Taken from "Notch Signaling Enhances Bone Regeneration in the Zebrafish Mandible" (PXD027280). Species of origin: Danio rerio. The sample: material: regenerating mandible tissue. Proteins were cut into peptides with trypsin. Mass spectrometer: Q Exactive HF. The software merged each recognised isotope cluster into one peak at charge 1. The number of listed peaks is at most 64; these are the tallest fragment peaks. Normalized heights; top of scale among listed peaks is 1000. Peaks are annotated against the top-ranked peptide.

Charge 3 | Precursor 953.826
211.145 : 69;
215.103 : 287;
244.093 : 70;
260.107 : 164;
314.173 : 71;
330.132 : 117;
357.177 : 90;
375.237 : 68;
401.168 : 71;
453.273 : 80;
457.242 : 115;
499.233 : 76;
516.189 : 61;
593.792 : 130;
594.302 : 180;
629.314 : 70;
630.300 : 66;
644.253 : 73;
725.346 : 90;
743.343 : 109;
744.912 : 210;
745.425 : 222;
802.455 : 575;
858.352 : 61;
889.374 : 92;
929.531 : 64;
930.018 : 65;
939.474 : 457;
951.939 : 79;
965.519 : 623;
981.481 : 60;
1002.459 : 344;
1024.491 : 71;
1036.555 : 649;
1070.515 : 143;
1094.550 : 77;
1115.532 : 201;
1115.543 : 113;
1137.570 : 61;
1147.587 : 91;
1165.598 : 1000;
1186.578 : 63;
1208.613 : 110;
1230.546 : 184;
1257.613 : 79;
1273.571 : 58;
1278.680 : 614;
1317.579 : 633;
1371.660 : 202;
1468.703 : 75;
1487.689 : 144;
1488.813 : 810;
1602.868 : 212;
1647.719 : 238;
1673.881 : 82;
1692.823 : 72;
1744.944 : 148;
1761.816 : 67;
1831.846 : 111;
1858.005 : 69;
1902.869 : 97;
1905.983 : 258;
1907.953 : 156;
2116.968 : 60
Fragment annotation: 211.145 (int PL) | 244.093 (int DQ) | 260.107 (b2) | 314.173 (int LEA) | 357.177 (int DQI) | 375.237 (y3) | 453.273 (int PLLE) | 499.233 (b5-H2O) | 744.912 (y13^2+) | 745.425 (y6) | 802.455 (y7) | 889.374 (b8) | 965.519 (y8) | 1002.459 (b9) | 1036.555 (y9) | 1115.543 (b10) | 1147.587 (y10-H2O) | 1165.598 (y10) | 1186.578 (b11) | 1257.613 (b12) | 1278.680 (y11) | 1371.660 (b13) | 1468.703 (b14) | 1488.813 (y13) | 1602.868 (y14) | 1673.881 (y15) | 1744.944 (y16) | 1858.005 (y17)
Proposed peptide: MQGSLEDQIIAANPLLEAYGNAK[Carbamidomethyl]TVR [0.70] / none of these [0.30]
Measured neutral mass: 2858.456 Da